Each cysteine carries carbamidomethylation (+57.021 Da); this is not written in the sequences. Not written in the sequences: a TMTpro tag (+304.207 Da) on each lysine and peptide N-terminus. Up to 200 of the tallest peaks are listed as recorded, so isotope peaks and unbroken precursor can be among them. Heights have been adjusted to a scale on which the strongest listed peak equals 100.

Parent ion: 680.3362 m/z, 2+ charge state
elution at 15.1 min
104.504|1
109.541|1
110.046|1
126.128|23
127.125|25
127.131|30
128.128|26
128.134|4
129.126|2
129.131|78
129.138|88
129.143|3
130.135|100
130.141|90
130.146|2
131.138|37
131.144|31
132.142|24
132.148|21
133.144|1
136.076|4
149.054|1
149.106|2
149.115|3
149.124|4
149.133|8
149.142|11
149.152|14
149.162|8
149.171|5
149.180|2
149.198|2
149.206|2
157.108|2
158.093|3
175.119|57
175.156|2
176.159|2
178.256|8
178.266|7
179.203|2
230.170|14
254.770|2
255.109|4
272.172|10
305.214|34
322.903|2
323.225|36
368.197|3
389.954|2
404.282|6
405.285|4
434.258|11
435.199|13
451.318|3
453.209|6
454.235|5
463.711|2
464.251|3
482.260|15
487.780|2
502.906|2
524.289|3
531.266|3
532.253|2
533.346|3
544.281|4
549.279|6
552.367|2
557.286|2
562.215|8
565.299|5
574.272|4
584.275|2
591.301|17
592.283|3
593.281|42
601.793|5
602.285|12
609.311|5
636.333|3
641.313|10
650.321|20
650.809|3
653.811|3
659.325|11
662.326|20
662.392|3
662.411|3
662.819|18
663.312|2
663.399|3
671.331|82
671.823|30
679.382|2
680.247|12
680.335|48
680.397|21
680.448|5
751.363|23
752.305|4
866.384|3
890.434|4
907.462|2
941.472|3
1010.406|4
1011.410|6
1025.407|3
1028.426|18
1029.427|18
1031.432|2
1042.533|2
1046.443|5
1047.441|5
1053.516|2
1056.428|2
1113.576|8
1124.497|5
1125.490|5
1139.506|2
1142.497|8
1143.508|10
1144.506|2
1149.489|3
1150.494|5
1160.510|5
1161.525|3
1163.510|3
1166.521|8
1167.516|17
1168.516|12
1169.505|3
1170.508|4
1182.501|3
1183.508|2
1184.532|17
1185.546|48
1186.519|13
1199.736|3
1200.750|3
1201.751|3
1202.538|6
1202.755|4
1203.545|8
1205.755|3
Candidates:
- EMADRYDR (probable)
Modifications: only the fixed ones | Formula: C50[13C]7H91N15[15N]2O19S | Cleavages seen: 6 of 7 | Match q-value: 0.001 | Organism: Mus musculus | Observed mass: 1358.658 Da
Peak annotations:
175.119  y1
453.209  y3
609.311  y4
463.711  y7 2+
434.258  b1
565.299  b2
636.333  b3
751.363  b4
907.462  b5
454.235  b5 2+
1185.546  b7
593.281  b7 2+
157.108  y1-H2O
158.093  y1-NH3
435.199  y3-H2O
591.301  y4-H2O
592.283  y4-NH3
890.434  b5-NH3
584.275  b7-H2O 2+
671.331  p-H2O 2+
671.823  p-NH3 2+
680.335  p 2+
136.076  Y immonium
305.214  intact tag
126.128  tag reporter
127.125  tag reporter
127.131  tag reporter
128.128  tag reporter
128.134  tag reporter
129.126  tag reporter
129.131  tag reporter
129.138  tag reporter
129.143  tag reporter
130.135  tag reporter
130.141  tag reporter
130.146  tag reporter
131.138  tag reporter
131.144  tag reporter
132.142  tag reporter
132.148  tag reporter
133.144  tag reporter

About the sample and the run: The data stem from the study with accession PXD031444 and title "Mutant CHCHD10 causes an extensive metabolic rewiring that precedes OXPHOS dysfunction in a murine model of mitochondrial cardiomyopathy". The sample originates from Mus musculus. The proteins underwent trypsin digestion. Fragmentation was carried out by HCD, with Orbitrap Fusion Lumos as the instrument.